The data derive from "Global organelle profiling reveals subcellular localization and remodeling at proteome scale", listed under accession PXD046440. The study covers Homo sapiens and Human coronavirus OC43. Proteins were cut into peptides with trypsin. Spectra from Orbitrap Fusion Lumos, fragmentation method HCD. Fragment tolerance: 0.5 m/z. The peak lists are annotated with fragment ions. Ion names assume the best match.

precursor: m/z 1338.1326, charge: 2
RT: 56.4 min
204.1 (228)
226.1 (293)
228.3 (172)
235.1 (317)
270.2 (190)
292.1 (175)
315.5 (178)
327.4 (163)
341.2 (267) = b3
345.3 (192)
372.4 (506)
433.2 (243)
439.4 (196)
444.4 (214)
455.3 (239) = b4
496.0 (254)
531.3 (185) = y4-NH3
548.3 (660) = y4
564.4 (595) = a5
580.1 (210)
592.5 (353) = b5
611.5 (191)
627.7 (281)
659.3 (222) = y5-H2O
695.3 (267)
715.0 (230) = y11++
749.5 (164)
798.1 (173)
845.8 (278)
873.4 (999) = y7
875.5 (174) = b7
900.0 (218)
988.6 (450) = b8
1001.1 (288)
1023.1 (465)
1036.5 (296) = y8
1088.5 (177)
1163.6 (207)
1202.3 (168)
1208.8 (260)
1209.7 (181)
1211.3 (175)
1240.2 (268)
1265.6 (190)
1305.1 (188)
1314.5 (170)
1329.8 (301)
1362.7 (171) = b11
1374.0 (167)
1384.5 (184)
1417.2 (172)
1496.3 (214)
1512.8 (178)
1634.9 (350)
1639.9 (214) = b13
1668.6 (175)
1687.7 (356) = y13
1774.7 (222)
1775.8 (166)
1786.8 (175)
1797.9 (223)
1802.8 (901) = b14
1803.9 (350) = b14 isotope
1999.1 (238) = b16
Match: NLLNHPWIMQDYNYPVEWQSK
Posterior probability: 99%
Could also be: n/a
PTMs: none
Calculated monoisotopic mass: 2674.2638 Da
Precursor mass error: -4.9 ppm
Cleavages seen: 11 of 20
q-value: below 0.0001
Protein's organism: Homo sapiens
Observed mass: 2674.251 Da